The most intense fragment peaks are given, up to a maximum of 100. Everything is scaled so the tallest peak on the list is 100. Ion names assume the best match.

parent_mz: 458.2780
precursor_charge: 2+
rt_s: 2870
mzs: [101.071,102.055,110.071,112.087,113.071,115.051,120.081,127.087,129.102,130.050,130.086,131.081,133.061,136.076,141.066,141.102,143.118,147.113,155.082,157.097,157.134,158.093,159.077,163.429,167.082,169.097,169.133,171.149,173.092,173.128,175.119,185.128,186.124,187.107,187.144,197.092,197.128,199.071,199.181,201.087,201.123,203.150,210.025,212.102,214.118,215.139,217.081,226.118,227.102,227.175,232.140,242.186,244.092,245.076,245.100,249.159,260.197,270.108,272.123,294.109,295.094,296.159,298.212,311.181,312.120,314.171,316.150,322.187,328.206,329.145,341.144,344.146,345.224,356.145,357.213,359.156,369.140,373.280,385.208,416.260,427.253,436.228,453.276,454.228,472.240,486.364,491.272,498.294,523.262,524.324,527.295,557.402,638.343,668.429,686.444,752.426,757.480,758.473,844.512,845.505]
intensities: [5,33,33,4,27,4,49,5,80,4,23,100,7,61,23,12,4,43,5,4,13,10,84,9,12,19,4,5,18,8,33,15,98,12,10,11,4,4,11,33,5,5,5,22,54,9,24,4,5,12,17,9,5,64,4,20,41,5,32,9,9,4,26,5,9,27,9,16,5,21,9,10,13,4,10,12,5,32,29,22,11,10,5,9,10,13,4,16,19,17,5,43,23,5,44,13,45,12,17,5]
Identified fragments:
m/z 102.055: imm. E
m/z 129.102: y1-H2O
m/z 130.086: y1-NH3
m/z 131.081: a2
m/z 141.066: b2-H2O
m/z 147.113: y1
m/z 159.077: b2
m/z 212.102: b3-H2O
m/z 242.186: y2-H2O
m/z 260.197: y2
m/z 272.123: int(AEA)
m/z 296.159: int(EAL-H2O)
m/z 298.212: int(ALL)
m/z 314.171: int(EAL)
m/z 341.144: b4-H2O
m/z 359.156: b4
m/z 373.280: y3
m/z 385.208: int(AEAL)
m/z 427.253: int(EALL)
m/z 486.364: y4
m/z 557.402: y5
m/z 668.429: y6-H2O
m/z 686.444: y6
m/z 757.480: y7
m/z 844.512: y8
Putative peptide: ASAEALLLK (99%)
PTMs: none
Precursor mass error: -2.4 ppm
Backbone bonds with an ion: 8 of 8
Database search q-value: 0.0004
Neutral mass: 914.541 Da
Stretches of unproven order: none

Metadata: Source species: Sus scrofa domesticus. EVs isolated from serum-free conditioned medium of primary endometrial cells; proteins separated by 12.5% SDS-PAGE, in-gel trypsin digestion; nano-RP C18 LC (100 min gradient) on Q Exactive Plus, DDA; emPAI quantification. Conditions of this sample: strain: primary endometrial cells; material: extracellular vesicles from cell culture medium; medium: DMEM without fetal bovine serum. Protein digestion was performed with trypsin.